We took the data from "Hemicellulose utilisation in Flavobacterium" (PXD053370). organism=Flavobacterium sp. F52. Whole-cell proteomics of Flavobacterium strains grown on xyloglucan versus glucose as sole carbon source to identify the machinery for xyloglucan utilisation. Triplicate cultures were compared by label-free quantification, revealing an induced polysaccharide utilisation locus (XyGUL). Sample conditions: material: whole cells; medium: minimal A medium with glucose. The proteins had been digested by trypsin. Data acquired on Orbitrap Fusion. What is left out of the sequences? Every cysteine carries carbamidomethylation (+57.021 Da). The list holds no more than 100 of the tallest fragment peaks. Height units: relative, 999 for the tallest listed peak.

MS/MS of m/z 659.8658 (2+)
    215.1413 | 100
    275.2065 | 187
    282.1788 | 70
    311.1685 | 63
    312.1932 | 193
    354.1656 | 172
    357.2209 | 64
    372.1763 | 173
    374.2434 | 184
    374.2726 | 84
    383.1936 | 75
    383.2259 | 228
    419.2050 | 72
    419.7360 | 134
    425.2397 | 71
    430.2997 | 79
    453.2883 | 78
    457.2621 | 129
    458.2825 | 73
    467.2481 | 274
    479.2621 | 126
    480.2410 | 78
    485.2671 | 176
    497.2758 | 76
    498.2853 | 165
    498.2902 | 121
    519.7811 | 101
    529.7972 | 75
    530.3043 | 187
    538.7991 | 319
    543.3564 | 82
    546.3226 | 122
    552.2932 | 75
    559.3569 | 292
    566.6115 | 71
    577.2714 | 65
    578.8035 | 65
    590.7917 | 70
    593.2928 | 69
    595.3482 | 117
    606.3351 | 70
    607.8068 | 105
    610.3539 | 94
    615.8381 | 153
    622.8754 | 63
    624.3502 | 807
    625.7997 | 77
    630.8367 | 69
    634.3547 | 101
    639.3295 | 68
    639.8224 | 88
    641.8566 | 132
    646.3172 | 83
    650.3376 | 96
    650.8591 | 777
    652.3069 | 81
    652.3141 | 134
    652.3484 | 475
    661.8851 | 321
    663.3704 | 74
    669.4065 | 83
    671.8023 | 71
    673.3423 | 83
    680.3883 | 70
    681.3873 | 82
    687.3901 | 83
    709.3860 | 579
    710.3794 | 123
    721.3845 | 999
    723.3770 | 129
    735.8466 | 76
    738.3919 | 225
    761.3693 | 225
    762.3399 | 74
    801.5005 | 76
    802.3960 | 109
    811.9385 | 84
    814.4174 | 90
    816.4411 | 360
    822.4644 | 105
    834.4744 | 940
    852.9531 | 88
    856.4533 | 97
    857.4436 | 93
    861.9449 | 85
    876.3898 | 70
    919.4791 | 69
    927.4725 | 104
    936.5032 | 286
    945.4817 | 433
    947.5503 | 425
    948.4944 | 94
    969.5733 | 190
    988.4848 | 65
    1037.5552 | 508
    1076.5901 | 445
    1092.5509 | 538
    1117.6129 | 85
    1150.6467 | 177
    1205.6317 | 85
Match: EIEILSEMVKK [99%]
PTMs: none | Monoisotopic mass: 1317.7214 Da | Backbone bonds with an ion: 9 of 10 | Residues the ladder does not order: none
Annotated peaks: 215.1413 (a2) | 275.2065 (y2) | 354.1656 (b3-H2O) | 372.1763 (b3) | 374.2726 (y3) | 457.2621 (a4) | 467.2481 (b4-H2O) | 485.2671 (b4) | 529.7972 (y9-H2O++) | 538.7991 (y9++) | 595.3482 (y10++) | 634.3547 (y5) | 650.8591 (prec-H2O++) | 721.3845 (y6) | 814.4174 (b7) | 834.4744 (y7) | 947.5503 (y8) | 1076.5901 (y9)